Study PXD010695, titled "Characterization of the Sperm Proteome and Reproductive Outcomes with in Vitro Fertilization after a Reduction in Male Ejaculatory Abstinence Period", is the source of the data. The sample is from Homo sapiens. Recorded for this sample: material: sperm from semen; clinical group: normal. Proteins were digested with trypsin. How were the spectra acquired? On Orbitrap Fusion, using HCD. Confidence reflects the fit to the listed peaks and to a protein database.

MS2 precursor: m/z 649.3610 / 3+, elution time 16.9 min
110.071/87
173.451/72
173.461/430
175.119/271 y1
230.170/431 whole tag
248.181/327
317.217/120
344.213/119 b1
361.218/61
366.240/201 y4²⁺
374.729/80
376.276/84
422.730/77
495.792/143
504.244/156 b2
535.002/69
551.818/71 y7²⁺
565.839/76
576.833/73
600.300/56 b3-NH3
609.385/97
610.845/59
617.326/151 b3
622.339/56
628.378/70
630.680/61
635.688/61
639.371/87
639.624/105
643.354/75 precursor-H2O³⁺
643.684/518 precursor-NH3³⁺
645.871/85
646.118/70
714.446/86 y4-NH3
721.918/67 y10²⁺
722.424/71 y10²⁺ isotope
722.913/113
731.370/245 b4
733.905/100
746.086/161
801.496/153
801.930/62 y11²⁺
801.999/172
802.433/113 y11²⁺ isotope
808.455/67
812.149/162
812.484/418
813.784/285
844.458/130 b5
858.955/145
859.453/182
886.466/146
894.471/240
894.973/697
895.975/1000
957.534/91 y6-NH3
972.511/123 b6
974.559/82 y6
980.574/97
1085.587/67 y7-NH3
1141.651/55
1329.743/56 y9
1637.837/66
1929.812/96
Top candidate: (tmt)-NC(cam)INLQNEAQK(tmt)R (confidence 99%)
PTMs: a TMT 6/10/11-plex tag on the N-terminus, carbamidomethylation on C2 and a TMT 6/10/11-plex tag on K11
Elemental formula: C75[13C]8H142N24[15N]2O25S
Precursor error: +2.2 ppm
Backbone bonds with an ion: 8 of 11
Species: Homo sapiens